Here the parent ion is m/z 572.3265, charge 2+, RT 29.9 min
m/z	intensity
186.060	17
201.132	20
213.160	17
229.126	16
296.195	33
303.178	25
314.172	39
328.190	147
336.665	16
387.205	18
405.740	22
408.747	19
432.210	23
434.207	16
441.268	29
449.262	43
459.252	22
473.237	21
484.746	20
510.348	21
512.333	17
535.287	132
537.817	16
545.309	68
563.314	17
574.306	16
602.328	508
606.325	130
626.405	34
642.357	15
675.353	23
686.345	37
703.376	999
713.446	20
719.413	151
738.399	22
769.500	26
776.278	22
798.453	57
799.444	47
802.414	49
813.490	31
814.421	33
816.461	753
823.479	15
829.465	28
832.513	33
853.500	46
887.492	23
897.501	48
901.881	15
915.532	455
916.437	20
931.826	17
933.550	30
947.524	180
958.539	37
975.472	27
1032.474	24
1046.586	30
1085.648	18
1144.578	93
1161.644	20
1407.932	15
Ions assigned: 213.160: int. IV | 303.178: y3 | 314.172: int. LEA | 328.190: b3 | 441.268: b4 | 449.262: y9-H2O 2+ | 545.309: y5 | 563.314: p-H2O 2+ | 602.328: y6 | 686.345: y7-NH3 | 703.376: y7 | 798.453: y8-H2O | 799.444: y8-NH3 | 816.461: y8 | 915.532: y9
Best hit: DIVLTGLEAGR
Confidence in the match: 99%
Chemical formula: C49H86N14O17; Monoisotopic mass: 1142.6295 Da; Mass error: +7.8 ppm; Residues the ladder does not order: D1-I2, L7-E8, A9-R11

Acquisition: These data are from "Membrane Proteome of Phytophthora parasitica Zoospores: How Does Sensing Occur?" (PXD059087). This sample is of Phytophthora nicotianae origin. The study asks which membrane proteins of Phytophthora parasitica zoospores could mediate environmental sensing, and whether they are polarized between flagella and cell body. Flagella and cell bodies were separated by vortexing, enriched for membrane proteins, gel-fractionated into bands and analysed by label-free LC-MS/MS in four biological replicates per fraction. Conditions of this sample: material: zoospore flagella membrane fraction; time: zoospore stage; medium: V8 liquid medium, then 2% water agar for 7 days, zoospores released in water; extract: membrane-enriched (Mem-PER), SDS-PAGE gel band in-gel tryptic digest. Peptides were produced with trypsin as the protease. Mass spectrometer used: timsTOF Pro.